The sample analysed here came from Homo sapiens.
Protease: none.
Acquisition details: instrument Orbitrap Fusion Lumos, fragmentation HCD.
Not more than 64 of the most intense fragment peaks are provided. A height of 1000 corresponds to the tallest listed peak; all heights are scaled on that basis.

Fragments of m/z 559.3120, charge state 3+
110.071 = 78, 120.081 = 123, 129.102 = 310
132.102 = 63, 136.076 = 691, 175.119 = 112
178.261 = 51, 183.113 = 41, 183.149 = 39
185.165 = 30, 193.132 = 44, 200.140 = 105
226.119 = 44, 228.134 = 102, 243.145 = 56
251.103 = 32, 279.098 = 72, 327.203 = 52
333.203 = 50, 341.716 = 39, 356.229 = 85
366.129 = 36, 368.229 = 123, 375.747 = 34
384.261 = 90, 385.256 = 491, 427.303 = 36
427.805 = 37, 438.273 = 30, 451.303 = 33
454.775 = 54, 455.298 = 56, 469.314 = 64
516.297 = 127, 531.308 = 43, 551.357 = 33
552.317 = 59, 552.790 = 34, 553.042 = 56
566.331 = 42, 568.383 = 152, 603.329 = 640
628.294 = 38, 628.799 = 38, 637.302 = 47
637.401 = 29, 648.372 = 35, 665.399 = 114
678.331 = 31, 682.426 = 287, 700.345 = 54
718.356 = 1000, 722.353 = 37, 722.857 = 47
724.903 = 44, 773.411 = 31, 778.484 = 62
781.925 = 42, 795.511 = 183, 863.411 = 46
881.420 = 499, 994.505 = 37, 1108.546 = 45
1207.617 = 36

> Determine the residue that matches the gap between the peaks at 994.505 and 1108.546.
For a gap of 114.041, the match is asparagine (N), with residue mass 114.043.

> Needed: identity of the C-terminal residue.
R = arginine.

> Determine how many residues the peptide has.
Residues: 14.

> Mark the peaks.
175.119 y1, 385.256 y3, 193.132 y3++, 516.297 y4, 603.329 y5, 718.356 y6, 881.420 y7, 994.505 y8, 1108.546 y9, 1207.617 y10, 724.903 y12++, 781.925 y13++, 228.134 b2, 356.229 b3, 469.314 b4, 568.383 b5, 682.426 b6, 341.716 b6++, 795.511 b7, 368.229 y3-NH3, 700.345 y6-H2O, 863.411 y7-H2O, 773.411 y13-NH3++, 451.303 b4-H2O, 551.357 b5-NH3, 665.399 b6-NH3, 333.203 b6-NH3++, 778.484 b7-NH3, 200.140 a2, 243.145 internal NK, 251.103 internal YD-CO, 279.098 internal YD, 327.203 internal LVN, 366.129 internal YDS, 455.298 internal NKLV, 136.076 Imm-Y

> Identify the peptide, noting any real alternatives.
INKLVNIYDSMPLR, probability 99%

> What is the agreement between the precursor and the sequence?
The calculated value is m/z 559.3115, and the resulting error is +0.9 ppm.

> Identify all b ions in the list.
b2, b3, b4, b5, b6 and b7.